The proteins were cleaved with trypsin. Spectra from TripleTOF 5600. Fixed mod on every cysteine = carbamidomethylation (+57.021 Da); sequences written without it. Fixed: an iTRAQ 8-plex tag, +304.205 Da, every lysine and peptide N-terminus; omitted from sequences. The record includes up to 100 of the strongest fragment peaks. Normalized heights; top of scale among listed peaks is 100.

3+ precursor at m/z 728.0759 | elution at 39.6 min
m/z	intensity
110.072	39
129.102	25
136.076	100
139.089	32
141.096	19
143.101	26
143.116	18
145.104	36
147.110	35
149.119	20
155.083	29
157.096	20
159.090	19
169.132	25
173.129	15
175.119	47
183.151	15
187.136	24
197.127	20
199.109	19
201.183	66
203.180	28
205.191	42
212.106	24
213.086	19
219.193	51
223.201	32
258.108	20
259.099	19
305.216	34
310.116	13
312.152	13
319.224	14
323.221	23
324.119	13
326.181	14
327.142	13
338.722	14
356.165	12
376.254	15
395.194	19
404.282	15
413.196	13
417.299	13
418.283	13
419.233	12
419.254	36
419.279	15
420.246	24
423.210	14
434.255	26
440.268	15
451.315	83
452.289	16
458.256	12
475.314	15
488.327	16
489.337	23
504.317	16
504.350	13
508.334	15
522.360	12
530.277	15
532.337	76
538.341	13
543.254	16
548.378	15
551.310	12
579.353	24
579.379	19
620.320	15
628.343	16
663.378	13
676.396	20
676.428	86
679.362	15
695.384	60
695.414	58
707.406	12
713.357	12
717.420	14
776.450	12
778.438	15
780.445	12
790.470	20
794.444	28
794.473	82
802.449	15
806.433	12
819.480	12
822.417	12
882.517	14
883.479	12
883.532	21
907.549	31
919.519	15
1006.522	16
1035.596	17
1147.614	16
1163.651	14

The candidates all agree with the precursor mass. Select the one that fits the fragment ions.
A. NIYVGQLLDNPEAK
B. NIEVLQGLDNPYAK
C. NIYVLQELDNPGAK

Answer: C (NIYVLQELDNPGAK). For the b and y ions, the match counts are 6 for A, 4 for B and 13 for C.

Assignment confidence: 99%
Peak identities: y1 at 451.315, y2 at 522.360, y3 at 579.379, y4 at 676.428, y4++ at 338.722, y5 at 790.470, y8 at 1147.614, b1 at 419.254, b2 at 532.337, b3 at 695.414, b4 at 794.473, b5 at 907.549, b6 at 1035.596, b4-H2O at 776.450, a2 at 504.350, immonium Y at 136.076